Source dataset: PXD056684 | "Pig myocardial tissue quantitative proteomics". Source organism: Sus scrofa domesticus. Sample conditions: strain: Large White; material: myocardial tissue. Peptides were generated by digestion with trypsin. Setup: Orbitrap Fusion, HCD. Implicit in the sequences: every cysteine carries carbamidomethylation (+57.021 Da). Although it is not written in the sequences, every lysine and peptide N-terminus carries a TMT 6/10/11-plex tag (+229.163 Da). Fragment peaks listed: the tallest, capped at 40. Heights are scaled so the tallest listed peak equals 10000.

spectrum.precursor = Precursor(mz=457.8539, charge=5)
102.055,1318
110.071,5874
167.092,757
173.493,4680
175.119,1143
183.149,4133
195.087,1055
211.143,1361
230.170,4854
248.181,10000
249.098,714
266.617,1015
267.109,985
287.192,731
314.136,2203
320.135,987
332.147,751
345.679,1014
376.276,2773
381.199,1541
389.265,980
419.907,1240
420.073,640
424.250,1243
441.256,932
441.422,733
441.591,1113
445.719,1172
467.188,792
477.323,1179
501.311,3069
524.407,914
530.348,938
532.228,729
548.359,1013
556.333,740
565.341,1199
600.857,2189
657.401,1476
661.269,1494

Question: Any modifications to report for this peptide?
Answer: No, nothing to report.

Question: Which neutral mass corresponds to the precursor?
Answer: That works out to 2284.233 Da: (m/z − 1.00728) × 5.

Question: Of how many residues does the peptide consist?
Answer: The peptide is 17 residues long.

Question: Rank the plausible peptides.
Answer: GHHEAELTPLAQSHATK
Estimated probability: 99%

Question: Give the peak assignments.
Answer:
- 110.071: immonium H
- 230.170: tag ion
- 376.276: y1
- 381.199: b5^2
- 102.055: immonium E
- 424.250: b2
- 477.323: y2
- 445.719: b6^2
- 345.679: b4^2
- 548.359: y3
- 530.348: y3-H2O
- 467.188: internal HEAE
- 287.192: b1